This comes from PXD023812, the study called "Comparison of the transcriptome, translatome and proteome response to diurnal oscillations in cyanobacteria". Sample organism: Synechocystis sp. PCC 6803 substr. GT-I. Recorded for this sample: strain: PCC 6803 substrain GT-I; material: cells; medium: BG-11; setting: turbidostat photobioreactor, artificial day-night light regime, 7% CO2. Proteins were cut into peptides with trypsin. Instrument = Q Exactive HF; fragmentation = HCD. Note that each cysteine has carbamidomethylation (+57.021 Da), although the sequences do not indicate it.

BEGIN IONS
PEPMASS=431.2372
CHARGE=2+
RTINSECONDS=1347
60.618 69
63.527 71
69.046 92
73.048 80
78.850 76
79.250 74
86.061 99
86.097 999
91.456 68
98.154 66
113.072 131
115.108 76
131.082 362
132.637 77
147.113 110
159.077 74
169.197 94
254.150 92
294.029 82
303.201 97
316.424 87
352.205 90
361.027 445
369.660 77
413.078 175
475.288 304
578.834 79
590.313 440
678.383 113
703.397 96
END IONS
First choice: GTLDATGVK [very strong]
Chemical formula: C36H64N10O14
Error: -0.6 ppm
Backbone bonds with an ion: 5 of 8
Source protein: Small ribosomal subunit protein uS12 (rpsL, P74230)
Species: Synechocystis sp.
Measured neutral mass: 860.460 Da
Order taken from the database: G1-T2, A5-T6, G7-V8
Peak identities:
86.097 → imm. L/I
131.082 → a_2
147.113 → y_1
159.077 → b_2
254.150 → b_3-H2O
303.201 → y_3
352.205 → y_7^2
475.288 → y_5
590.313 → y_6
703.397 → y_7